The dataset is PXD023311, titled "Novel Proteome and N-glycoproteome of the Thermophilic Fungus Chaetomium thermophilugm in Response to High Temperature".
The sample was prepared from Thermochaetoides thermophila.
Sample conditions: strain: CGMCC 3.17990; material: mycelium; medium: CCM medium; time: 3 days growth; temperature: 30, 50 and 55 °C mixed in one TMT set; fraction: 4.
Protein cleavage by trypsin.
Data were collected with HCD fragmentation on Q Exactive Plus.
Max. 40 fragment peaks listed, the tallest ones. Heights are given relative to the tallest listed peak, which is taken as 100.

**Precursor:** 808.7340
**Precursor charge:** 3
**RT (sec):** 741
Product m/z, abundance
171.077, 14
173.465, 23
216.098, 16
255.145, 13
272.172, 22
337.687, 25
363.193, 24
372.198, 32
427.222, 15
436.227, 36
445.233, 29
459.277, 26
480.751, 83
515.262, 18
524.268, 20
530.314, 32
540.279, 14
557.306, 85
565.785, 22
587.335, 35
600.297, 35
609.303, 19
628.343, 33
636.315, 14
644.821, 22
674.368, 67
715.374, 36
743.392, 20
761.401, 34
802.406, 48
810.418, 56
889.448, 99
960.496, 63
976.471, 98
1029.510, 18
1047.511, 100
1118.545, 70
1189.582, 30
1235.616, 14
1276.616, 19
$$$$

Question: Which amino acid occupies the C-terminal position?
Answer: Arginine [R].

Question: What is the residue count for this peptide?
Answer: Residue count: 25.

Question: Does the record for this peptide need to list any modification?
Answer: Yes. Modification(s): a TMT 6/10/11-plex tag on the N-terminus.

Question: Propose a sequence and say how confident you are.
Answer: [TMT6plex]-SAAAGSSQASTSAAASSSSAPTSPR [secure, 99%]

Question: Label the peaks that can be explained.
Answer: 216.098 internal SQ, 255.145 y2-NH3, 272.172 y2, 459.277 b3, 530.314 b4, 540.279 y5-NH3, 557.306 y5, 587.335 b5, 628.343 y6, 674.368 b6, 715.374 y7, 743.392 b7-H2O, 761.401 b7, 802.406 y8, 960.496 b9, 976.471 y10, 1029.510 b10-H2O, 1118.545 y12, 1189.582 y13, 1235.616 b12, 1276.616 y14

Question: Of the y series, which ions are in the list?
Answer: y2, y5, y6, y7, y8, y10, y12, y13 and y14.

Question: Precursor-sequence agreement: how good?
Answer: The error is +3.1 ppm, given a calculated m/z of 808.7315.